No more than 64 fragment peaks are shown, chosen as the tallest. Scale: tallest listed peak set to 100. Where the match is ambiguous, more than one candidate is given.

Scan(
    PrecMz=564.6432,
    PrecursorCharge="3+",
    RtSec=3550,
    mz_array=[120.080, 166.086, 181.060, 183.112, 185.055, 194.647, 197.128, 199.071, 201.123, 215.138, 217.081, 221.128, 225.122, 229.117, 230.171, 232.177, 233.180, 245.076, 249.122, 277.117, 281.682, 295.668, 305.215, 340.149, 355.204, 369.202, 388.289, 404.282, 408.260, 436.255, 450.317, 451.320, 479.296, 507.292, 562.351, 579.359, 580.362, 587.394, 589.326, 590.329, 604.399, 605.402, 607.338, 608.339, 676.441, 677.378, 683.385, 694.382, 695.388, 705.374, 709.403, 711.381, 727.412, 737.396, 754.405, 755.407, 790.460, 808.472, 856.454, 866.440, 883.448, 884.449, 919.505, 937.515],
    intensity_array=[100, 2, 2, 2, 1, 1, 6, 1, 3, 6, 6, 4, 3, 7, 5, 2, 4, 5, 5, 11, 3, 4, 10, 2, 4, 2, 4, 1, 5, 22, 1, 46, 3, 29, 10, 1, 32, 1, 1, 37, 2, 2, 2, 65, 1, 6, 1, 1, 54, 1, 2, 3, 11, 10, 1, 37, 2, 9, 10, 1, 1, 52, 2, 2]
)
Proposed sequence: (tmtpro)-MATFEIDEK(tmtpro)
How sure: 99%
Monoisotopic mass: 1690.9097 Da
Precursor mass error: -1.1 ppm
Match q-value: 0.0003
Organism: Homo sapiens
Order not fixed by the main ion series: none
Annotated peaks: 120.080 [F immonium], 201.123 [int. ID-CO], 217.081 [int. DE-CO], 221.128 [int. TF-CO], 229.117 [int. ID], 245.076 [int. DE], 249.122 [int. TF], 277.117 [int. FE], 281.682 [y2-H2O^2+], 305.215 [intact tag], 408.260 [a1], 436.255 [b1], 451.320 [y1], 479.296 [a2], 507.292 [b2], 562.351 [y2-H2O], 580.362 [y2], 590.329 [b3-H2O], 608.339 [b3], 677.378 [y3-H2O], 695.388 [y3], 727.412 [a4], 737.396 [b4-H2O], 755.407 [b4], 790.460 [y4-H2O], 808.472 [y4], 856.454 [a5], 866.440 [b5-H2O], 884.449 [b5], 919.505 [y5-H2O], 937.515 [y5]

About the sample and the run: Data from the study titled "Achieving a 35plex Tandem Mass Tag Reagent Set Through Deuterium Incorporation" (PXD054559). The sample analysed here came from Homo sapiens. Enzyme: trypsin. The fragmentation method was HCD.